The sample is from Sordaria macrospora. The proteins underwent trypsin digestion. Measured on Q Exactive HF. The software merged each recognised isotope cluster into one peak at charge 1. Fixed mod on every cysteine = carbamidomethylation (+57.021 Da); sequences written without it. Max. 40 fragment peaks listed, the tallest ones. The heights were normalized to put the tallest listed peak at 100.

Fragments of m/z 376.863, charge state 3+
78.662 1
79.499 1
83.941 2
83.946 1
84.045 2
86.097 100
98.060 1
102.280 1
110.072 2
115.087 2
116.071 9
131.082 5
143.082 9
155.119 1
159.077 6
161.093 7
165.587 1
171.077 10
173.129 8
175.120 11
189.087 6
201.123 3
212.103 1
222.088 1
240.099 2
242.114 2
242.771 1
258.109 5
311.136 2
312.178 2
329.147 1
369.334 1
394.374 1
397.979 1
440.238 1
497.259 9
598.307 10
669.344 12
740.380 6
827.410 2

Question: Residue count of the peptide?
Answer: It has 11 residues.

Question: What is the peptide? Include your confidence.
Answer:
- ISTSAATGQHR [confident, 99%]

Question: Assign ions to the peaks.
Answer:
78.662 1 unassigned
79.499 1 unassigned
83.941 2 unassigned
83.946 1 unassigned
84.045 2 immonium Q-NH3
86.097 100 immonium L/I
98.060 1 unassigned
102.280 1 unassigned
110.072 2 immonium H
115.087 2 int(AA-CO)
116.071 9 unassigned
131.082 5 int(SA-CO)
143.082 9 int(AA)
155.119 1 unassigned
159.077 6 int(SA)
161.093 7 int(ST-CO)
165.587 1 unassigned
171.077 10 int(ST-H2O)
173.129 8 a2
175.120 11 y1
189.087 6 int(ST)
201.123 3 b2
212.103 1 unassigned
222.088 1 unassigned
240.099 2 unassigned
242.114 2 unassigned
242.771 1 unassigned
258.109 5 unassigned
311.136 2 unassigned
312.178 2 y2
329.147 1 unassigned
369.334 1 unassigned
394.374 1 unassigned
397.979 1 unassigned
440.238 1 y3
497.259 9 y4
598.307 10 y5
669.344 12 y6
740.380 6 y7
827.410 2 y8

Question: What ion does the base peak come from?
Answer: m/z: 86.097 | Ion: immonium L/I | Description: the immonium ion of leucine or isoleucine

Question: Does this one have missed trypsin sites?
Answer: None present.